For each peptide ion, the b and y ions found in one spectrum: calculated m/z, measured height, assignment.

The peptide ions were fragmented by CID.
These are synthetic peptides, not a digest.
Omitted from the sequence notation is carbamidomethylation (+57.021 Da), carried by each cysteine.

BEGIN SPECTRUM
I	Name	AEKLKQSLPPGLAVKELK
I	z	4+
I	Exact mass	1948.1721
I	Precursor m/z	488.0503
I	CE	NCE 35
mz | RelativeIntensity | Annotation
:--- | :--- | :---
173.116 | 3 | y4+++
201.087 | 4 | b2
260.197 | 11 | y2
308.705 | 2 | y5++
329.182 | 1 | b3
332.534 | 2 | b9+++
344.224 | 3 | y6++
349.713 | 3 | b6++
351.222 | 14 | y10+++
364.885 | 1 | b10+++
383.892 | 4 | b11+++
389.239 | 3 | y3
393.229 | 2 | b7++
400.766 | 3 | y7++
421.587 | 3 | b12+++
429.276 | 2 | y8++
442.266 | 8 | b4
445.266 | 3 | b13+++
449.771 | 17 | b8++
460.613 | 8 | y13+++
477.803 | 8 | y9++
478.289 | 10 | b14+++
498.298 | 4 | b9++
503.312 | 1 | y14+++
517.334 | 12 | y4
520.987 | 2 | b15+++
526.329 | 100 | y10++
541.006 | 7 | y15+++
546.824 | 4 | b10++
564.001 | 27 | b16+++
570.361 | 15 | b5
575.335 | 20 | b11++
582.871 | 4 | y11++
583.705 | 29 | y16+++
601.696 | 4 | b17+++
616.403 | 4 | y5
626.387 | 12 | y12++
626.719 | 8 | y17+++
631.877 | 7 | b12++
667.396 | 7 | b13++
687.440 | 5 | y6
690.417 | 2 | y13++
698.420 | 9 | b6
716.930 | 6 | b14++
898.536 | 3 | b8
954.598 | 2 | y9
END SPECTRUM

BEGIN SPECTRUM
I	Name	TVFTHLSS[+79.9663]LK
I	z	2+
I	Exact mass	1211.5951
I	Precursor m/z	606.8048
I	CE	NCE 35
mz | RelativeIntensity | Annotation
:--- | :--- | :---
201.123 | 12 | b2
260.197 | 6 | y2
314.159 | 2 | y5++
348.192 | 4 | b3
382.689 | 6 | y6++
427.195 | 8 | y3
449.239 | 47 | b4
477.210 | 1 | b8++
506.747 | 100 | y8++
514.227 | 19 | y4
533.752 | 3 | b9++
556.281 | 8 | y9++
586.298 | 8 | b5
627.311 | 7 | y5
699.382 | 24 | b6
764.370 | 11 | y6
786.414 | 8 | b7
865.418 | 20 | y7
953.413 | 1 | b8
1012.486 | 38 | y8
1066.497 | 2 | b9
END SPECTRUM

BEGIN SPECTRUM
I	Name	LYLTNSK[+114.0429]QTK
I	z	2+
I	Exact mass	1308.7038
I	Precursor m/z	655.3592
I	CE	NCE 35
mz | RelativeIntensity | Annotation
:--- | :--- | :---
248.160 | 7 | y2
277.155 | 50 | b2
376.219 | 7 | y3
390.239 | 14 | b3
410.220 | 4 | y6++
460.743 | 11 | y7++
491.286 | 12 | b4
517.285 | 100 | y8++
582.306 | 1 | b9++
598.817 | 70 | y9++
605.329 | 6 | b5
618.357 | 16 | y4
692.361 | 2 | b6
705.389 | 34 | y5
819.432 | 60 | y6
920.480 | 96 | y7
934.499 | 7 | b7
1033.564 | 59 | y8
1062.558 | 9 | b8
1163.605 | 11 | b9
1196.627 | 1 | y9
END SPECTRUM

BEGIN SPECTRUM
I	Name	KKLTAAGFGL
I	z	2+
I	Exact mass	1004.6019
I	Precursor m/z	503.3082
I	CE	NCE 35
mz | RelativeIntensity | Annotation
:--- | :--- | :---
189.123 | 39 | y2
257.197 | 9 | b2
307.205 | 1 | b6++
335.716 | 3 | b7++
336.192 | 20 | y3
370.281 | 24 | b3
393.213 | 24 | y4
409.250 | 46 | b8++
437.761 | 58 | b9++
439.261 | 4 | y9++
464.250 | 30 | y5
471.329 | 45 | b4
535.287 | 22 | y6
542.366 | 34 | b5
613.403 | 68 | b6
636.335 | 26 | y7
670.425 | 39 | b7
749.419 | 20 | y8
817.493 | 100 | b8
874.515 | 22 | b9
877.514 | 35 | y9
END SPECTRUM

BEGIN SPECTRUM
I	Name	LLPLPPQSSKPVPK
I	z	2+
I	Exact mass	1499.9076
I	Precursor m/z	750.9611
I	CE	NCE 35
mz | RelativeIntensity | Annotation
:--- | :--- | :---
227.175 | 1 | b2
244.166 | 2 | y2
324.228 | 4 | b3
437.312 | 3 | b4
440.287 | 2 | y4
532.809 | 64 | y10++
534.365 | 2 | b5
629.382 | 2 | b12++
637.877 | 100 | y12++
655.414 | 1 | y6
677.908 | 2 | b13++
694.419 | 3 | y13++
742.446 | 13 | y7
967.557 | 3 | y9
1061.635 | 1 | b10
1064.610 | 37 | y10
1257.757 | 4 | b12
1274.747 | 5 | y12
END SPECTRUM

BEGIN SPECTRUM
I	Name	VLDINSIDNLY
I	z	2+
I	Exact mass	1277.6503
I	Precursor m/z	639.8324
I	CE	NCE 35
mz | RelativeIntensity | Annotation
:--- | :--- | :---
182.081 | 8 | y1
213.160 | 3 | b2
295.165 | 11 | y2
328.187 | 12 | b3
409.208 | 5 | y3
441.271 | 12 | b4
524.235 | 56 | y4
555.314 | 26 | b5
724.351 | 21 | y6
755.430 | 70 | b7
838.394 | 15 | y7
870.457 | 11 | b8
951.478 | 3 | y8
984.500 | 33 | b9
1066.505 | 2 | y9
1097.584 | 100 | b10
END SPECTRUM